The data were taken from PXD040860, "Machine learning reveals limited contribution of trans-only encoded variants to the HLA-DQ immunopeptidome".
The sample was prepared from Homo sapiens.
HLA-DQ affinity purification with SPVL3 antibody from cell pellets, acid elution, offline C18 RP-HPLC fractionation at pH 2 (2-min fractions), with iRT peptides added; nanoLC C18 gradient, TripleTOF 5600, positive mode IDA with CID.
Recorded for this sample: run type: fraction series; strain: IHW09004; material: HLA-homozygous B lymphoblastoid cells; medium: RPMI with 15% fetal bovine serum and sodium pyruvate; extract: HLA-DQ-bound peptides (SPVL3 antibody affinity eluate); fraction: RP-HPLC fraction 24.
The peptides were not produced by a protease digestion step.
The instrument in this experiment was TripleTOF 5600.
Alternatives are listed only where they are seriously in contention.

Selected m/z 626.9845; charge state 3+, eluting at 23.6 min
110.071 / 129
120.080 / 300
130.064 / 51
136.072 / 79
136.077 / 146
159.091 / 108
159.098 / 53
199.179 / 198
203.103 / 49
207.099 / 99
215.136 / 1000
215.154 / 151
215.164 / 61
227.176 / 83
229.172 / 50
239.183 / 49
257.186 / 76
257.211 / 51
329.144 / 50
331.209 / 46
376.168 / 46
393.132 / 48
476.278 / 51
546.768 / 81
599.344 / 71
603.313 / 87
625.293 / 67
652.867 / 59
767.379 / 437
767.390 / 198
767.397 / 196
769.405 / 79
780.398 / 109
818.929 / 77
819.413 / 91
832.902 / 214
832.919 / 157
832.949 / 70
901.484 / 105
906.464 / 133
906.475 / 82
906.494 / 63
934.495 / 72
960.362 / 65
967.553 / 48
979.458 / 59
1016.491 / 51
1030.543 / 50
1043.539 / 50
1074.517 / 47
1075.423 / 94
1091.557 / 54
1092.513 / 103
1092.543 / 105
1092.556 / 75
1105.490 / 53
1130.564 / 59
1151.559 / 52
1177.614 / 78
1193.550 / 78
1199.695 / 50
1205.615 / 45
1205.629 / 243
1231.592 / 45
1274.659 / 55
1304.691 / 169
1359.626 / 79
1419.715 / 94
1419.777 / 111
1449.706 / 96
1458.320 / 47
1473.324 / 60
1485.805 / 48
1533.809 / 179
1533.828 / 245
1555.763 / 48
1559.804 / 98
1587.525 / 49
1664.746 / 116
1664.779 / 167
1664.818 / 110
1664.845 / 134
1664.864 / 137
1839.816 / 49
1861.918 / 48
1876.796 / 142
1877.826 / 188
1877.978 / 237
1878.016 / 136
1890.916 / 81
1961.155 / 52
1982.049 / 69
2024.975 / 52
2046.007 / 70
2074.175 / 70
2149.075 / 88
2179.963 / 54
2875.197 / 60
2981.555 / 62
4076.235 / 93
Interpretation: LLNYQHHWIVDNMPV
Estimated confidence: confident, 99%
PTMs: none; Chemical formula: C87H127N23O22S; Calculated monoisotopic mass: 1877.9247 Da; Mass error: +3.7 ppm; Intensity explained: 35%; Organism: Homo sapiens; Measured neutral mass: 1877.932 Da
Peak annotations: 215.136: y2 +PV; 227.176: b2 +LL; 769.405: b6; 906.464: b7 +H; 1092.543: b8 +W; 546.768: b8(2+); 1205.615: b9 +I; 603.313: b9(2+); 1304.691: b10 +V; 652.867: b10(2+); 1419.715: b11 +D; 1533.809: b12 +N; 767.379: b12(2+); 1664.818: b13 +M; 832.902: b13(2+); 1074.517: b8-18; 199.179: a2; 1177.614: a9; 329.144: int(VDN); 110.071: immonium H; 136.077: immonium Y; 159.091: immonium W